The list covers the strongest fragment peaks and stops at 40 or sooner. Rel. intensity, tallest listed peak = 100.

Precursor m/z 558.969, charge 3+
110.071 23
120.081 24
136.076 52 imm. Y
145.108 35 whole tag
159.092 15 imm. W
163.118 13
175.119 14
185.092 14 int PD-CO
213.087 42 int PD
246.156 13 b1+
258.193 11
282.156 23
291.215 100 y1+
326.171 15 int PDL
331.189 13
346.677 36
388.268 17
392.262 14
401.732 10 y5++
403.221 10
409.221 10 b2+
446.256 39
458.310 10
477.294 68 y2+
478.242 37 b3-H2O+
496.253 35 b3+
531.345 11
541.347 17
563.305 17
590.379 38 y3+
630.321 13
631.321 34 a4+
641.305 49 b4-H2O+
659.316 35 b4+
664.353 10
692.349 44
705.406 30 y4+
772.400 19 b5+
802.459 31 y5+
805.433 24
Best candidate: [+144.1021]-TYSYLTPDLWK[+144.1021] (confident)
Molecular formula: C75[13C]6H119N15[15N]2O21
Protein's organism: Mus musculus

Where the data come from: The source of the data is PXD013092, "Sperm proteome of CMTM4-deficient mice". The origin of the sample is Mus musculus. Sample details: material: sperm; itraq mix: Cmtm4 knockout and wild type. Protein cleavage by trypsin. Recorded on Q Exactive.